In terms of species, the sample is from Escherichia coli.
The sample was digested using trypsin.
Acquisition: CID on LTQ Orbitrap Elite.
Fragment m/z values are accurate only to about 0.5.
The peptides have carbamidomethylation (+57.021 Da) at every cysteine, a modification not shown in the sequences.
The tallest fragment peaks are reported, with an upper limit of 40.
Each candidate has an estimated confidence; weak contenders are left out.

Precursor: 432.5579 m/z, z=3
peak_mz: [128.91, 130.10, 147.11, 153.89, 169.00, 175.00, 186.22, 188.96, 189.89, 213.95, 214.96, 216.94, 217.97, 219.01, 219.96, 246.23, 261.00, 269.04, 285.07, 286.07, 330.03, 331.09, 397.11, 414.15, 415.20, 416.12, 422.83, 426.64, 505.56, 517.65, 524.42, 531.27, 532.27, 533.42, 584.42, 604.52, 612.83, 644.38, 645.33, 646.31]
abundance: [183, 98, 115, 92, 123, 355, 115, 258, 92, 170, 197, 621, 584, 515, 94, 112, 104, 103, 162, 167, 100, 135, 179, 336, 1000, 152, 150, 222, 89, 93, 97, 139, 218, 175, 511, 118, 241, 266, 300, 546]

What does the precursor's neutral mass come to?
Using (m/z − 1.00728) × 3, the mass is 1294.652 Da.

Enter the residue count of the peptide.
Length: 12 residues.

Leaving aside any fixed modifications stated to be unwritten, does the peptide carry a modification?
No modification to report.

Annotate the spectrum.
y1 175.00; y8^2 505.56; y10^2 584.42; y11^2 612.83; b2 128.91; b3 186.22; y2-H2O 285.07; b4-H2O 269.04; y4 or b6 531.27; precursor-H2O^3 426.64

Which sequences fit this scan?
AGGTIMFSNNKR (prob. 98%)